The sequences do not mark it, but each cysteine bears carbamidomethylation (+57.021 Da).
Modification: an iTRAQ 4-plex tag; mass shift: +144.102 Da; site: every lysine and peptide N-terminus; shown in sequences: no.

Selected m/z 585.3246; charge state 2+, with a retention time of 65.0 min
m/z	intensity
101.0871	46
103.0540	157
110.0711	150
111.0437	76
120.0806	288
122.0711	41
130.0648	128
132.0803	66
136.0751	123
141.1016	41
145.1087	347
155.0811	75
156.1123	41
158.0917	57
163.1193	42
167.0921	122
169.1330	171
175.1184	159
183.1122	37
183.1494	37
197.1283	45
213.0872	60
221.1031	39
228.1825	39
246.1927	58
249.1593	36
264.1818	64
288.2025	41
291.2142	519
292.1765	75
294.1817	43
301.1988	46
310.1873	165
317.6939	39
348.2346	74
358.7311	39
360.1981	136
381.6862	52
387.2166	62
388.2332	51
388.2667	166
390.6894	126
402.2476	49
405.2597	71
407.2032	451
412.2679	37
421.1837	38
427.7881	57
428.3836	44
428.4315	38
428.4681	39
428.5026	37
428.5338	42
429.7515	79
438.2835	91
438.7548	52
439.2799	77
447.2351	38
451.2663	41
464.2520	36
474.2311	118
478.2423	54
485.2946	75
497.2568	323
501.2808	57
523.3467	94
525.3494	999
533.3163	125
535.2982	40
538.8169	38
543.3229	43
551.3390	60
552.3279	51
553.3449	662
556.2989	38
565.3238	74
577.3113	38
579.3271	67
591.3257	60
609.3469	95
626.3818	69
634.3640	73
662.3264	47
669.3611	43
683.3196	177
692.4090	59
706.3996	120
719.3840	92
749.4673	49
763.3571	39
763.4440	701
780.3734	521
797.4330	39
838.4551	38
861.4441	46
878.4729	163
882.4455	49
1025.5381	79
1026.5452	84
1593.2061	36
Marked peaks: y1 +R = 175.12 | y2 +L = 288.20 | y3 +Y = 451.27 | y4 +Q = 579.33 | y5 +L = 692.41 | y6 +A = 763.44 | y7 +N[+0.9840] = 878.47 | b1 +F = 292.18 | b2 +N[+0.9840] = 407.20 | b3 +A = 478.24 | b4 +L = 591.33 | b5 +Q = 719.38 | b6 +Y = 882.45 | y1-NH3 = 158.09 | y7-NH3 = 861.44 | a1 = 264.18 | imm. F = 120.08 | imm. Y = 136.08 | tag ion = 145.11
Interpretation: FN[+0.9840]ALQYLR 99%
Mods: deamidation on N2; Molecular formula: C52[13C]3H84N13[15N]O14; Precursor mass error: -1.4 ppm; Cleavages seen: 7 of 7; Precursor neutral mass: 1168.635 Da

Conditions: The sample was prepared from Homo sapiens. Experimental condition: material: brain vessel tissue; groups in itraq mix: control and three intracranial aneurysm subgroups (pooled). Protein cleavage by trypsin. Spectra were recorded on LTQ Orbitrap using HCD fragmentation.